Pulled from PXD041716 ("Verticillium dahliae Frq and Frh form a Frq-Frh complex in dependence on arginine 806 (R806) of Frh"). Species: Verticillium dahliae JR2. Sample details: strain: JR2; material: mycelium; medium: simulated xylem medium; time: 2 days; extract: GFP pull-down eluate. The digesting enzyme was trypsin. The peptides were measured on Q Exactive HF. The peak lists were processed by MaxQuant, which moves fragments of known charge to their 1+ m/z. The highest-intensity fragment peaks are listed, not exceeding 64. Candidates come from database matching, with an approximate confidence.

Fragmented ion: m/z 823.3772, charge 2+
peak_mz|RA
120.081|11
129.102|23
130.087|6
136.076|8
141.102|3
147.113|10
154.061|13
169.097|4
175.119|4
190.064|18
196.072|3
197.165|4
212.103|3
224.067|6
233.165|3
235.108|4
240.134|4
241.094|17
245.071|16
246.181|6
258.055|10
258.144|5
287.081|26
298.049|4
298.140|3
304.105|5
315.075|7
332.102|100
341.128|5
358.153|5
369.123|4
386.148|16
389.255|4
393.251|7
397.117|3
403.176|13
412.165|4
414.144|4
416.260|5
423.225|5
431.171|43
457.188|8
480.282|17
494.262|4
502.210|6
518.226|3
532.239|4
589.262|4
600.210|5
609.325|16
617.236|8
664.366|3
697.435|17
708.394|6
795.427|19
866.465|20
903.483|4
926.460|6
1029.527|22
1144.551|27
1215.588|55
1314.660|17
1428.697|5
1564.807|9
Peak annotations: 147.113 y1, 246.181 y2, 393.251 y3, 480.282 y4, 609.325 y5, 708.394 y6, 795.427 y7, 866.465 y8, 1029.527 y9, 1144.551 y10, 1215.588 y11, 1314.660 y12, 1428.697 y13, 332.102 b2, 431.171 b3, 502.210 b4, 617.236 b5, 129.102 y1-H2O, 130.087 y1-NH3, 315.075 b2-NH3, 414.144 b3-NH3, 600.210 b5-NH3, 190.064 a1, 304.105 a2, 403.176 a3, 235.108 YA internal, 240.134 ASV-H2O internal, 258.144 ASV internal, 120.081 Imm-F, 136.076 Imm-Y
Peptide call: (cam)-C(cam)NVADYASVESFVK
Estimated confidence: 90%
Competing matches: none
Modifications: carbamidomethylation on the N-terminus and carbamidomethylation on C1; Elemental formula: C71H108N18O25S; Monoisotopic mass: 1644.7454 Da; Mass error: -3.4 ppm; Matched intensity: 68%; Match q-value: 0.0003; Residues the ladder does not order: none